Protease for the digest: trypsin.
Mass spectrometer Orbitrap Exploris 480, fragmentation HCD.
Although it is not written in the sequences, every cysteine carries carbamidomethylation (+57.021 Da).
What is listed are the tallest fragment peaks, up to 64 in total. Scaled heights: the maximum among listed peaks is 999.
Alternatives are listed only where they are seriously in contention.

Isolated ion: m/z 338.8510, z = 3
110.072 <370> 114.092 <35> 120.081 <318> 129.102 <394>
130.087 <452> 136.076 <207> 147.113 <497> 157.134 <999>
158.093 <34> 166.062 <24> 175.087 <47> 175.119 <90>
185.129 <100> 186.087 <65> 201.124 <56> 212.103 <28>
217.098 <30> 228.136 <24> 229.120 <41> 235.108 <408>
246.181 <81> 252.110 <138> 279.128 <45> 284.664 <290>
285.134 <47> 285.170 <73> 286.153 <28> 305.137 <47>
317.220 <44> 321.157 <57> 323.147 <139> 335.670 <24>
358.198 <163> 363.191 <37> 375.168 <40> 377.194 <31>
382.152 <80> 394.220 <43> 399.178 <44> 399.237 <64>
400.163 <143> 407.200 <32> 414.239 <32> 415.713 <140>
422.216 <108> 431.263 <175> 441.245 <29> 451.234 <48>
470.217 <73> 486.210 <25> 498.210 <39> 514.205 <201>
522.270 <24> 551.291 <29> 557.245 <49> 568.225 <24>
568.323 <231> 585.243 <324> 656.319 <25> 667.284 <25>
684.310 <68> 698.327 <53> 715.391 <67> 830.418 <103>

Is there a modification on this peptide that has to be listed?
No, none to report.

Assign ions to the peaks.
147.113 [y1] | 246.181 [y2] | 317.220 [y3] | 431.263 [y4] | 568.323 [y5] | 284.664 [y5(2+)] | 715.391 [y6] | 358.198 [y6(2+)] | 830.418 [y7] | 415.713 [y7(2+)] | 185.129 [b2] | 698.327 [b6] | 129.102 [y1-H2O] | 130.087 [y1-NH3] | 414.239 [y4-NH3] | 551.291 [y5-NH3] | 407.200 [y7-NH3(2+)] | 157.134 [a2] | 158.093 [internal NA-CO] | 186.087 [internal NA] | 201.124 [internal ID-CO] | 229.120 [internal ID] | 252.110 [internal HN] | 285.134 [internal FH] | 323.147 [internal HNA] | 399.178 [internal FHN] | 400.163 [internal DFH] | 422.216 [internal HNAV] | 470.217 [internal FHNA] | 514.205 [internal DFHN] | 110.072 [imm. H] | 120.081 [imm. F]

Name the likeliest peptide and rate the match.
  AIDFHNAVK	confident

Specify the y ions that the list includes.
y1, y2, y3, y4, y5, y6 and y7.